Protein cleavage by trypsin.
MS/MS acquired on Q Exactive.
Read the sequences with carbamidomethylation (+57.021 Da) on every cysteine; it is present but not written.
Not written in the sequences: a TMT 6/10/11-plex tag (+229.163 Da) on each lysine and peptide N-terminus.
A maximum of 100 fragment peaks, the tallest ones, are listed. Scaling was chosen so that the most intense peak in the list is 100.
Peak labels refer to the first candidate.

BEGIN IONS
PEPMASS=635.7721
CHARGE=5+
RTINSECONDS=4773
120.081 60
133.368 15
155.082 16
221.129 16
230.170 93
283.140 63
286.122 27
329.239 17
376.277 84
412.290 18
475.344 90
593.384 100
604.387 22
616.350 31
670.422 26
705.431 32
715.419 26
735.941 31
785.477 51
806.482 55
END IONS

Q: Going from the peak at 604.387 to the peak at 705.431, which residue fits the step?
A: A residue mass of 101.048, that of threonine (T), matches the observed gap of 101.044.

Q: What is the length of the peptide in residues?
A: The peptide has 24 residues.

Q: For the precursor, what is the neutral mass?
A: First m/z − 1.00728, then × 5: 3173.824 Da.

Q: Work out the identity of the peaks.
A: 376.277 -> y1 | 475.344 -> y2 | 604.387 -> y3 | 705.431 -> y4 | 806.482 -> y5 | 329.239 -> b1 | 616.350 -> b4 | 715.419 -> b5 | 593.384 -> b7^2 | 670.422 -> b9^2 | 735.941 -> b10^2 | 785.477 -> b11^2 | 155.082 -> internal PG | 283.140 -> internal PAN | 286.122 -> internal PGM | 120.081 -> Imm-F | 230.170 -> tag ion

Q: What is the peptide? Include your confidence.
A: VETGVLKPGMVVTFAPANVTTEVK
Estimated confidence: secure, 99%

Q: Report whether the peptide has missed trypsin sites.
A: There are none.